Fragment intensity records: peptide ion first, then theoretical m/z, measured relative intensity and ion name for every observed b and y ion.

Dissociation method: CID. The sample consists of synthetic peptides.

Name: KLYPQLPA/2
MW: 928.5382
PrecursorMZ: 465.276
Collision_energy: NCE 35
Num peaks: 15
187.108 56 y2
242.186 9 b2
300.192 7 y3
315.684 1 b5 2+
372.226 2 b6 2+
405.250 50 b3
420.753 16 b7 2+
428.250 1 y4
502.302 1 b4
525.303 57 y5
630.361 8 b5
688.366 17 y6
743.445 100 b6
801.451 1 y7
840.498 1 b7

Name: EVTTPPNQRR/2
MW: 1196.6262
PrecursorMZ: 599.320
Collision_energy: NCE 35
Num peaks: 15
175.119 4 y1
229.118 3 b2
330.166 1 b3
331.220 1 y2
335.691 2 y5 2+
384.217 37 y6 2+
431.214 3 b4
434.741 9 y7 2+
459.279 1 y3
485.265 15 y8 2+
534.799 100 y9 2+
670.374 3 y5
767.427 14 y6
868.475 1 y7
1023.522 8 b9

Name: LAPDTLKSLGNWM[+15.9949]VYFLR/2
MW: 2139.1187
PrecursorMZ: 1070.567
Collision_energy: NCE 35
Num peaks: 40
397.208 2 b4
435.271 11 y3
470.279 2 b9 2+
498.256 6 b5
598.335 17 y4
601.295 3 y9 2+
611.340 22 b6
648.851 1 b12 2+
697.403 14 y5
701.353 5 y11 2+
722.369 3 b13 2+
739.435 22 b7
765.400 8 y12 2+
826.467 13 b8
844.439 17 y6
853.435 5 b15 2+
872.466 26 y14 2+
926.969 60 b16 2+
929.980 6 y15 2+
939.551 70 b9
978.506 100 y16 2+
983.511 10 b17 2+
996.572 34 b10
1030.518 41 y7
1110.615 10 b11
1144.561 21 y8
1201.582 68 y9
1296.695 11 b12
1314.666 32 y10
1401.698 83 y11
1443.730 8 b13
1529.793 19 y12
1542.798 4 b14
1642.877 5 y13
1705.862 7 b15
1743.925 1 y14
1852.930 2 b16
1858.952 1 y15
1956.005 2 y16
1966.014 5 b17

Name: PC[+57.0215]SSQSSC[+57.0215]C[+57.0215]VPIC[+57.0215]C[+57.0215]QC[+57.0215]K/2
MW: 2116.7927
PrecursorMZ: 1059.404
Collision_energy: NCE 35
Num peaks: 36
307.143 1 y2
345.123 1 b3
432.155 1 b4
435.202 1 y3
532.738 1 y8 2+
560.213 4 b5
595.233 4 y4
647.245 2 b6
692.769 1 y10 2+
734.277 1 b7
736.285 1 y11 2+
755.263 14 y5
779.801 1 y12 2+
843.830 1 y13 2+
868.347 1 y6
887.346 1 y14 2+
894.308 1 b8
930.862 2 y15 2+
965.400 100 y7
1010.877 1 y16 2+
1054.339 1 b9
1064.469 1 y8
1153.407 27 b10
1224.499 5 y9
1250.460 1 b11
1363.544 8 b12
1384.530 6 y10
1471.562 6 y11
1523.575 2 b13
1558.594 8 y12
1683.605 1 b14
1686.652 1 y13
1773.685 2 y14
1811.664 1 b15
1860.717 3 y15
1971.694 1 b16

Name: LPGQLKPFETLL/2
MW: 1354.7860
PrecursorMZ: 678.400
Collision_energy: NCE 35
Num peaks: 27
211.144 1 b2
245.186 8 y2
268.166 1 b3
346.234 3 y3
396.224 20 b4
424.250 1 y7 2+
441.266 1 b8 2+
475.276 6 y4
505.787 7 b9 2+
509.308 19 b5
556.311 31 b10 2+
573.332 1 y10 2+
612.853 100 b11 2+
621.858 43 y11 2+
622.345 43 y5
637.403 30 b6
719.397 13 y6
734.456 1 b7
847.492 11 y7
881.524 5 b8
960.576 9 y8
1010.567 19 b9
1088.635 1 y9
1111.615 20 b10
1145.656 8 y10
1224.699 3 b11
1242.709 1 y11

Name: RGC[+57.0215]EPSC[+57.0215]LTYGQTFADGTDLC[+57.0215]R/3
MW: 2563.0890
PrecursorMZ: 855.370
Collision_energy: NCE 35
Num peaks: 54
252.105 1 b4 2+
335.150 12 y2
344.148 1 b6 2+
361.169 1 y6 2+
374.160 1 b3
418.682 1 y7 2+
424.163 1 b7 2+
448.234 19 y3
454.201 1 y8 2+
480.705 2 b8 2+
503.203 13 b4
527.735 5 y9 2+
531.229 15 b9 2+
563.261 53 y4
578.259 4 y10 2+
612.760 9 b10 2+
641.271 18 b11 2+
642.288 8 y11 2+
664.308 19 y5
670.799 11 y12 2+
687.288 4 b6
705.300 34 b12 2+
721.330 55 y6
752.330 13 y13 2+
755.824 100 b13 2+
829.359 70 b14 2+
836.357 77 y7
847.319 12 b7
864.877 25 b15 2+
907.394 90 y8
922.391 90 b16 2+
939.411 2 y16 2+
950.901 14 b17 2+
960.403 12 b8
982.927 1 y17 2+
1001.425 58 b18 2+
1031.454 7 y18 2+
1054.462 59 y9
1058.939 33 b19 2+
1061.450 22 b9
1115.481 62 b20 2+
1155.510 21 y10
1175.990 1 y20 2+
1195.496 30 b21 2+
1204.501 1 y21 2+
1224.514 20 b10
1281.535 9 b11
1283.568 7 y11
1340.590 11 y12
1409.594 10 b12
1503.653 2 y13
1510.641 2 b13
1604.701 1 y14
1657.710 1 b14

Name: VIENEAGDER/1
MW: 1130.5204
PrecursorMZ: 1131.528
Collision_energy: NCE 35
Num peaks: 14
342.202 1 b3
419.188 2 y3
456.245 1 b4
476.210 3 y4
547.247 45 y5
585.288 5 b5
656.325 3 b6
676.290 7 y6
713.346 1 b7
790.333 100 y7
828.373 4 b8
919.375 7 y8
957.416 4 b9
1032.459 4 y9

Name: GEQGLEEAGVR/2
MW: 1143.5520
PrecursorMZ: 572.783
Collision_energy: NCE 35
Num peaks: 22
175.119 10 y1
187.071 10 b2
274.187 7 y2
315.130 12 b3
330.669 1 y6 2+
331.209 37 y3
372.151 6 b4
387.211 1 y7 2+
402.246 27 y4
479.751 100 y9 2+
485.235 43 b5
531.289 36 y5
544.273 1 y10 2+
614.278 16 b6
660.331 80 y6
743.321 12 b7
773.415 15 y7
814.358 23 b8
830.437 58 y8
871.379 8 b9
958.495 10 y9
970.448 22 b10

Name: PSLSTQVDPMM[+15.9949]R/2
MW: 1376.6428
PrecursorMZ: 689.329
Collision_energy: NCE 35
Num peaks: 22
298.176 4 b3
322.154 1 y2
385.208 6 b4
453.195 1 y3
486.256 20 b5
497.228 1 y8 2+
550.248 100 y4
597.286 5 y10 2+
614.314 12 b6
640.802 2 y11 2+
665.275 41 y5
713.383 12 b7
764.343 28 y6
828.410 70 b8
892.402 20 y7
925.463 1 b9
993.449 20 y8
1056.503 1 b10
1080.481 20 y9
1193.565 6 y10
1203.538 3 b11
1280.597 2 y11

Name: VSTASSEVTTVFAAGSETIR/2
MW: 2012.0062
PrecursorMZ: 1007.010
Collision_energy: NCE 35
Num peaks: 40
288.155 1 b3
288.203 1 y2
359.193 1 b4
389.251 3 y3
446.225 1 b5
518.293 5 y4
533.257 1 b6
576.306 1 y11 2+
605.325 11 y5
662.299 49 b7
662.347 49 y6
676.364 1 y13 2+
733.384 34 y7
761.368 5 b8
784.402 1 y15 2+
804.421 34 y8
862.415 2 b9
863.436 2 y17 2+
913.960 1 y18 2+
951.489 100 y9
957.476 1 y19 2+
963.463 4 b10
1050.558 23 y10
1062.531 9 b11
1151.605 19 y11
1209.600 6 b12
1252.653 35 y12
1280.637 6 b13
1351.674 20 b14
1351.722 20 y13
1408.695 3 b15
1480.764 4 y14
1495.728 2 b16
1567.796 3 y15
1624.770 1 b17
1654.828 3 y16
1725.818 1 b18
1725.865 1 y17
1838.902 1 b19
1913.945 1 y19

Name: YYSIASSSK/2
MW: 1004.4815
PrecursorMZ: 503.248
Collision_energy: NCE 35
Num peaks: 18
147.113 2 y1
234.145 4 y2
240.127 3 y5 2+
321.177 4 y3
327.134 37 b2
340.185 3 y7 2+
408.209 6 y4
414.166 9 b3
421.716 2 y8 2+
479.246 27 y5
527.250 2 b4
592.330 8 y6
598.287 4 b5
679.362 100 y7
685.319 4 b6
772.351 1 b7
842.425 6 y8
859.383 6 b8

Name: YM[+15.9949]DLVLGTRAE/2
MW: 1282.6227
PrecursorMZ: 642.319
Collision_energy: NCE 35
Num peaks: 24
219.098 4 y2
267.138 1 y5 2+
311.106 13 b2
323.680 1 y6 2+
373.214 1 y7 2+
375.199 15 y3
426.133 19 b3
476.246 14 y4
487.269 1 y9 2+
533.268 100 y5
533.273 100 b9 2+
539.217 26 b4
560.787 2 y10 2+
568.792 34 b10 2+
646.352 10 y6
745.420 36 y7
751.370 33 b6
808.391 5 b7
858.504 7 y8
909.439 5 b8
973.531 30 y9
1065.540 7 b9
1120.567 1 y10
1136.577 2 b10

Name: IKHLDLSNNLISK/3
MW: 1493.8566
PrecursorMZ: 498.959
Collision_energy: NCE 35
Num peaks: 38
147.113 6 y1
174.118 1 y3 2+
190.126 1 b3 2+
234.145 49 y2
242.186 17 b2
246.668 2 b4 2+
287.682 1 y5 2+
304.182 50 b5 2+
347.229 84 y3
360.724 75 b6 2+
379.245 16 b3
388.219 15 y7 2+
404.240 56 b7 2+
444.761 29 y8 2+
460.313 43 y4
461.261 47 b8 2+
492.329 27 b4
502.275 2 y9 2+
518.283 21 b9 2+
558.817 11 y10 2+
574.356 100 y5
574.825 100 b10 2+
607.356 50 b5
627.346 95 y11 2+
631.367 72 b11 2+
674.883 25 b12 2+
688.399 88 y6
691.394 55 y12 2+
720.440 25 b6
775.431 83 y7
807.472 10 b7
888.515 24 y8
921.515 3 b8
1003.542 7 y9
1035.558 2 b9
1116.626 1 y10
1148.642 3 b10
1253.685 1 y11

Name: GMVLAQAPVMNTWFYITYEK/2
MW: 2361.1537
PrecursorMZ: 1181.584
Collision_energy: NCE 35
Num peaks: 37
401.222 1 b4
439.219 2 y3
472.259 4 b5
540.266 8 y4
600.317 4 b6
653.350 7 y5
671.354 19 b7
748.350 1 y11 2+
768.407 1 b8
797.884 1 y12 2+
816.414 8 y6
846.411 4 y13 2+
867.476 3 b9
881.929 3 y14 2+
945.958 2 y15 2+
963.482 6 y7
981.477 3 y16 2+
998.516 5 b10
1038.019 7 y17 2+
1087.553 2 y18 2+
1112.559 3 b11
1149.562 11 y8
1153.073 1 y19 2+
1213.607 2 b12
1250.609 4 y9
1364.652 12 y10
1399.686 3 b13
1495.693 11 y11
1546.755 3 b14
1594.761 2 y12
1691.814 100 y13
1709.818 2 b15
1762.851 23 y14
1822.902 4 b16
1890.909 7 y15
1923.950 1 b17
1961.947 3 y16